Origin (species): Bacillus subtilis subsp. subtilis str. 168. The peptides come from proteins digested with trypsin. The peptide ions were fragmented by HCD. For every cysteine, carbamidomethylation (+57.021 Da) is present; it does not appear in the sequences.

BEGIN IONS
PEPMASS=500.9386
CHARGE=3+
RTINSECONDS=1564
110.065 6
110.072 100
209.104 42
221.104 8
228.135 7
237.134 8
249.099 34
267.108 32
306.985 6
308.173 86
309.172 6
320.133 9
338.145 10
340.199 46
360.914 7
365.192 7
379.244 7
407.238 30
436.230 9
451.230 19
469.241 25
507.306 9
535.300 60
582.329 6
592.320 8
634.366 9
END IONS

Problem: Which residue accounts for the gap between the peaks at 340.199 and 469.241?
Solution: They sit 129.042 apart, and that matches glutamate (E) (residue mass 129.043).

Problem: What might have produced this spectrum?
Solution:
#1 VAHVQVGNNLEHAL 99%

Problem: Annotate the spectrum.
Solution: {"110.072": "H immonium", "308.173": "b3", "535.300": "b5", "340.199": "y3", "209.104": "int(AH)", "249.099": "int(EH-18)", "267.108": "int(EH)", "407.238": "b4", "469.241": "y4", "451.230": "y4-18", "338.145": "int(EHA)", "634.366": "b6", "436.230": "int(AHVQ)", "320.133": "int(EHA-18)", "507.306": "a5", "237.134": "int(HV)", "379.244": "a4", "228.135": "int(VQ)", "365.192": "int(HVQ)", "582.329": "y5", "309.172": "b6-17^2+"}